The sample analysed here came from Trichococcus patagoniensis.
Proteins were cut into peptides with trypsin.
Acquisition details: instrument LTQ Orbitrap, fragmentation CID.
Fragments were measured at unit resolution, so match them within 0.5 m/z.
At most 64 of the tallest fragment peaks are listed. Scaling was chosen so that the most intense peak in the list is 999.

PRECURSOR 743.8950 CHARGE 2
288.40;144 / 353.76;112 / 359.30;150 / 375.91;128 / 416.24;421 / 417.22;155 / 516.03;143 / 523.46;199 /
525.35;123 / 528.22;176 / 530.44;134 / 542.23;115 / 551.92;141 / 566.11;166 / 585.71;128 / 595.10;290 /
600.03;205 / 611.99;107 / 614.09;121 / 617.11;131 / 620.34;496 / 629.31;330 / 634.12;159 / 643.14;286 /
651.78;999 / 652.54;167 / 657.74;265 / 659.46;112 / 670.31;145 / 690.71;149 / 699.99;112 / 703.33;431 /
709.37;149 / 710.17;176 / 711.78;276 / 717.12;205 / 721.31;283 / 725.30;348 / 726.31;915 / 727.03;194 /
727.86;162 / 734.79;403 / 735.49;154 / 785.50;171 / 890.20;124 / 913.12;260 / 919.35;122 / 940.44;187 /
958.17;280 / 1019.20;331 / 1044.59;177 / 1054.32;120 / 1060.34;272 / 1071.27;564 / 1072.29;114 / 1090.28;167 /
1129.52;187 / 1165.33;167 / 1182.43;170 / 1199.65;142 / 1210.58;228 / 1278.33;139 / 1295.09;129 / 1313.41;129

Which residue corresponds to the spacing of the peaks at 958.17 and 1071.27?
The gap comes to 113.10. The residue that fits is leucine or isoleucine (L/I), residue mass 113.08.

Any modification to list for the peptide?
Yes, the peptide is modified: oxidation on M5.

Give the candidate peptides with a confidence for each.
LANQM(ox)QQQIQLR
Confidence: 0.99

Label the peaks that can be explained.
y3 = 416.24, y8 = 1060.34, y10++ = 651.78, b8 = 958.17, b9 = 1071.27, b9-NH3 = 1054.32, b10-NH3 = 1182.43, prec-H2O++ = 734.79, y3 13C = 417.22, b9 13C = 1072.29

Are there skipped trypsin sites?
The peptide contains none.